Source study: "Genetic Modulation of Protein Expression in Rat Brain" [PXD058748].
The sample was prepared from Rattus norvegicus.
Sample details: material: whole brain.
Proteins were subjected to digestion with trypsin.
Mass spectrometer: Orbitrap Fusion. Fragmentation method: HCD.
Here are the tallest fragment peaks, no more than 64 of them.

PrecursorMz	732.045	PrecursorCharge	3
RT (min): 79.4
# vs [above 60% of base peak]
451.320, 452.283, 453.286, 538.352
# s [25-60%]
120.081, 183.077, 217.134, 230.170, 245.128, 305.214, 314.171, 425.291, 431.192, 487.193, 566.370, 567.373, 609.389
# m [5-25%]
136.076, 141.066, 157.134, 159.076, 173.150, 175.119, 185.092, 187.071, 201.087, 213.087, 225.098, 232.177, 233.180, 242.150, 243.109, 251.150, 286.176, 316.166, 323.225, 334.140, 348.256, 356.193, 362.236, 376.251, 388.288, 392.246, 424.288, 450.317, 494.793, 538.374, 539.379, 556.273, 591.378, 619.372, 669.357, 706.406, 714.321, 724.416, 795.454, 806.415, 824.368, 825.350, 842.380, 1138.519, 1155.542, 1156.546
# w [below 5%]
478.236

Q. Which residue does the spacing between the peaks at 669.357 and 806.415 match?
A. Delta = 137.058; match: histidine (H) (residue mass 137.059).

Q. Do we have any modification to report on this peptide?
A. Affirmative: acetylation on the N-terminus and a TMTpro tag on K17.

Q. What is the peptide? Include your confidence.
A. [Acetyl]-SAIQNLHSFDPFADASK[TMTpro]
Estimated confidence: near certain

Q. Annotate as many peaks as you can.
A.
* 451.320 = y1
* 538.352 = y2
* 609.389 = y3
* 724.416 = y4
* 795.454 = y5
* 201.087 = b2
* 314.171 = b3
* 556.273 = b5
* 669.357 = b6
* 806.415 = b7
* 1155.542 = b10
* 591.378 = y3-H2O
* 706.406 = y4-H2O
* 183.077 = b2-H2O
* 1138.519 = b10-NH3
* 286.176 = a3
* 316.166 = int(PFA)
* 334.140 = int(FAD)
* 356.193 = int(IQN)
* 431.192 = int(DPFA)
* 487.193 = int(HSFD)
* 120.081 = F immonium
* 305.214 = cleaved tag
* 1156.546 = b10 13C

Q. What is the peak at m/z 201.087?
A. m/z 201.087 is assigned as b2, that is, the first 2 residues (SA), charge 1+.

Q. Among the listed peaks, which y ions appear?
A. y1, y2, y3, y4 and y5.

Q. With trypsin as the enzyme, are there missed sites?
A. Missed cleavages: none.

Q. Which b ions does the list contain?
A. b2, b3, b5, b6, b7 and b10.